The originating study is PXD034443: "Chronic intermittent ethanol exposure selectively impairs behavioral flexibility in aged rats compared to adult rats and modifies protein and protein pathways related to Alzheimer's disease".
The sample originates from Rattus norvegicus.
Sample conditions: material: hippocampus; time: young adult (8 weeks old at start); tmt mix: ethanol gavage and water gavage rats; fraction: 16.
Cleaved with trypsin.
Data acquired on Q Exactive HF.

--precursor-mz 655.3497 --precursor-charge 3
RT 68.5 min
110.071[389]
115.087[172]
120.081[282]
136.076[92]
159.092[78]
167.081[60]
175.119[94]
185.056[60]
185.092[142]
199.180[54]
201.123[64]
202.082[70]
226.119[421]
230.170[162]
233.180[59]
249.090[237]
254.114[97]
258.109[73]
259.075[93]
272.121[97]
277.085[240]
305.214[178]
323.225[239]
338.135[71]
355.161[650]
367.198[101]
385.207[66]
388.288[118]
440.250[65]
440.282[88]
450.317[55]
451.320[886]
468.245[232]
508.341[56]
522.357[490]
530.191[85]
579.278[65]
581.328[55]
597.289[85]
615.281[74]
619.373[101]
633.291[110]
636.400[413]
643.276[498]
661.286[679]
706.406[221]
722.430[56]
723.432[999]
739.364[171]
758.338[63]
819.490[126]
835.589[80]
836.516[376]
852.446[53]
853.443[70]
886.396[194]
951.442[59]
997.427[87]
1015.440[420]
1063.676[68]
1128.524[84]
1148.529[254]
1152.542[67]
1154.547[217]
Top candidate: M[Oxidation]EPSSLPQEIISNAK[TMTpro] (confident, 99%)
PTMs: oxidation on M1 and a TMTpro tag on K15 | Theoretical neutral mass: 1963.0257 Da | Mass error: +0.8 ppm | Intensity explained: 70% | Bond coverage: 10 of 14 | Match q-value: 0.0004 | Precursor neutral mass: 1963.027 Da | Stretches of unproven order: M1-E2, P3-L6
What each peak is: 451.32 is y1; 522.36 is y2; 636.40 is y3; 723.43 is y4; 836.52 is y5; 277.09 is b2; 661.29 is b6; 758.34 is b7; 886.40 is b8; 1015.44 is b9; 1128.52 is b10; 619.37 is y3-NH3; 706.41 is y4-NH3; 819.49 is y5-NH3; 259.08 is b2-H2O; 530.19 is b5-H2O; 597.29 is b6-CH4SO; 643.28 is b6-H2O; 951.44 is b9-CH4SO; 997.43 is b9-H2O; 249.09 is a2; 633.29 is a6; 167.08 is internal-PS-H2O; 185.09 is internal-PS; 201.12 is internal-SL; 202.08 is internal-SN; 226.12 is internal-PQ; 258.11 is internal-QE; 355.16 is internal-PQE; 385.21 is internal-PSSL; 468.25 is internal-LPQE; 581.33 is internal-PQEII; 305.21 is tag ion